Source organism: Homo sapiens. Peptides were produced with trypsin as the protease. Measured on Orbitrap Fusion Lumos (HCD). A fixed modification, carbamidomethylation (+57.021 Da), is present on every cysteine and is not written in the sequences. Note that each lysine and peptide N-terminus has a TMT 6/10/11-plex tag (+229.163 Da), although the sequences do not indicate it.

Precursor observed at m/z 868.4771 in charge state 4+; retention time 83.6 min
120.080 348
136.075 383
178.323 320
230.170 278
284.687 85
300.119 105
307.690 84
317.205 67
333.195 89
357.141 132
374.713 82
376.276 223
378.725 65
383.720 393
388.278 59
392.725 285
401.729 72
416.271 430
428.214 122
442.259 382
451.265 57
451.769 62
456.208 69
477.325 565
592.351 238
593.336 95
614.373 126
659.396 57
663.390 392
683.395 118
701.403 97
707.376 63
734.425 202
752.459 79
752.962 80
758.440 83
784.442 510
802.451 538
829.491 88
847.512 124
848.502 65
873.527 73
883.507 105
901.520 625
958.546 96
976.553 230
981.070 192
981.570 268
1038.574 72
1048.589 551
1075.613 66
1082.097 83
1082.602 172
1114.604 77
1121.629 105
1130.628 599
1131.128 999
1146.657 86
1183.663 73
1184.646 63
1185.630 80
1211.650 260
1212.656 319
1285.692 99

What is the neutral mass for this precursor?
3469.879 Da. Working: subtract the proton mass 1.00728 from the m/z, then multiply by 4.

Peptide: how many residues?
It contains 27 residues.

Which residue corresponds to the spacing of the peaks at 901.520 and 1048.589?
They sit 147.069 apart, and that matches phenylalanine (F) (residue mass 147.068).

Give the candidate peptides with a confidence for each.
#1 SVPTSTVFYPSDGVATEKAVELAAN[Deamidated]TK - firm

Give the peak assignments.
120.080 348 imm F
136.075 383 imm Y
178.323 320 unknown
230.170 278 whole tag
284.687 85 unknown
300.119 105 int PSD
307.690 84 unknown
317.205 67 b1
333.195 89 unknown
357.141 132 int PSDG
374.713 82 unknown
376.276 223 y1
378.725 65 unknown
383.720 393 unknown
388.278 59 a2
392.725 285 unknown
401.729 72 unknown
416.271 430 b2
428.214 122 unknown
442.259 382 unknown
451.265 57 unknown
451.769 62 unknown
456.208 69 int PSDGV
477.325 565 y2
592.351 238 y3
593.336 95 unknown
614.373 126 b4
659.396 57 int ATEK
663.390 392 y4
683.395 118 b5-18
701.403 97 b5
707.376 63 unknown
734.425 202 y5
752.459 79 y10(2+)
752.962 80 y10(2+) isotope
758.440 83 unknown
784.442 510 b6-18
802.451 538 b6
829.491 88 y6-18
847.512 124 y6
848.502 65 unknown
873.527 73 a7
883.507 105 b7-18
901.520 625 b7
958.546 96 y7-18
976.553 230 y7
981.070 192 y15(2+)
981.570 268 y15(2+) isotope
1038.574 72 y16(2+)
1048.589 551 b8
1075.613 66 y8
1082.097 83 y17(2+)
1082.602 172 y17(2+) isotope
1114.604 77 unknown
1121.629 105 y18-18(2+)
1130.628 599 y18(2+)
1131.128 999 y18(2+) isotope
1146.657 86 y9
1183.663 73 a9
1184.646 63 unknown
1185.630 80 unknown
1211.650 260 b9
1212.656 319 b9 isotope
1285.692 99 y20(2+)

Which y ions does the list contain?
y1, y2, y3, y4, y5, y6, y7, y8, y9, y10, y15, y16, y17, y18 and y20.

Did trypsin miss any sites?
1 left uncut: after K18.

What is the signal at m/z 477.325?
mz=477.325; ion=y2; description=the last 2 residues (TK), charge 1+